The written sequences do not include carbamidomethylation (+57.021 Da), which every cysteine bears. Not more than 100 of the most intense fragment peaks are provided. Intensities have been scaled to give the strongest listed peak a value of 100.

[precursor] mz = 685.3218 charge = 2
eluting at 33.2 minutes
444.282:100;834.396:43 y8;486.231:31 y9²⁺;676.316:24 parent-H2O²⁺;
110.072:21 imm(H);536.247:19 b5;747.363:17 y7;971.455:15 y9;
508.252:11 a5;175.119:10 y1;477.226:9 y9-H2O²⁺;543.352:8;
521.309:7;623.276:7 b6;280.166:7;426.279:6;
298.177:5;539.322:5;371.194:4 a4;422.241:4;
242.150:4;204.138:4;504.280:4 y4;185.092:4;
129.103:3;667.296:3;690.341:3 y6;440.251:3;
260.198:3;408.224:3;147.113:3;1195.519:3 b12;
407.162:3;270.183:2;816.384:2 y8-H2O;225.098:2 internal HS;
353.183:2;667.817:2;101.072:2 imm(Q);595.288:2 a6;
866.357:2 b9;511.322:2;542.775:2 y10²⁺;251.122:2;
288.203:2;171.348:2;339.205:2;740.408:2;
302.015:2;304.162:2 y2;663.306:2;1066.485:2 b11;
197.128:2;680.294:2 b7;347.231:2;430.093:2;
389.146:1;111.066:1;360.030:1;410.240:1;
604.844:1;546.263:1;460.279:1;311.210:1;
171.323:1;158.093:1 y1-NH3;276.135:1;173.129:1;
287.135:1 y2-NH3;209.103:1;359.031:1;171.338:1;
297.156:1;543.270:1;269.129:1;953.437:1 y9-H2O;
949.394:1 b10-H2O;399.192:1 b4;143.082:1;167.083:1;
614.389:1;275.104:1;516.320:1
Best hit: (pyro)-QSSIHSGGETVER - 0.99
Molecular formula: C55H88N18O23 | Error: +1.5 ppm | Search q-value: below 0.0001 | From protein: Isoform 6 of Titin (TTN, Q8WZ42-6) | Residues: 5015-5027 | Protein's organism: Homo sapiens | Residues whose order the peaks leave open: Q1-S3, G8-E9, T10-V11

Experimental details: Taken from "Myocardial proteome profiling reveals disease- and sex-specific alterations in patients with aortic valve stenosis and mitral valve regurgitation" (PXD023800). Species of origin: Homo sapiens. The sample: run type: pooled QC; method: Q Exactive HF-X, label-free data-dependent acquisition, unfractionated. Digest: trypsin. Fragmentation mode: HCD.